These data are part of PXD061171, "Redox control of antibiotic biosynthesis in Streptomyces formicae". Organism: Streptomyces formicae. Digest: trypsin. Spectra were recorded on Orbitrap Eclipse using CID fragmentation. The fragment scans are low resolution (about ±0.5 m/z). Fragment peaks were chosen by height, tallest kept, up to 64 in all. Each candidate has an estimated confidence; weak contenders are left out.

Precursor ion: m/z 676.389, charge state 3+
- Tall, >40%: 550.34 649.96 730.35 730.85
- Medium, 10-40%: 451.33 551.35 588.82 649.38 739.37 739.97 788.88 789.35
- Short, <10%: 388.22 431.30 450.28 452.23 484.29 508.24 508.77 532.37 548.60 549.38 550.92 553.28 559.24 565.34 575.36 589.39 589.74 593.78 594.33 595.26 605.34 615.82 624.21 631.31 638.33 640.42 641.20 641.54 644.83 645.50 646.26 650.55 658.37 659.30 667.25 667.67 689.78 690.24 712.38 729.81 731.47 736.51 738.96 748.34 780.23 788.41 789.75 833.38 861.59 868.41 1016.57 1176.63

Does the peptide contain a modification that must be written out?
Yes. To report: a TMTpro tag on the N-terminus and a TMTpro tag on K14.

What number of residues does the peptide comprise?
14 residues long.

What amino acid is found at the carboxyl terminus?
K (lysine).

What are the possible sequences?
[TMTpro]-SSAVVLDEADSVVK[TMTpro] (0.99)

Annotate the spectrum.
451.33: y1; 452.23: y1 iso1; 550.34: y2 or b3; 553.28: b8++; 588.82: b9++; 640.42: y9++; 649.38: b4 or y3; 730.35: b12-H2O++ or b5-H2O; 736.51: y4; 739.37: b12++ or y11++; 788.88: b13++; 861.59: b6; 1176.63: b9

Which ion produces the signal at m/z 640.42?
The ion y9++ accounts for m/z 640.42: the last 9 residues (LDEADSVVK), charge 2+.

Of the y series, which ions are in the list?
y1, y4 and y9.

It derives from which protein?
Sensor-like histidine kinase SenX3 (KY5_3737c, A0A291QBC1), residues 58 to 71.

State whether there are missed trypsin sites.
No missed sites.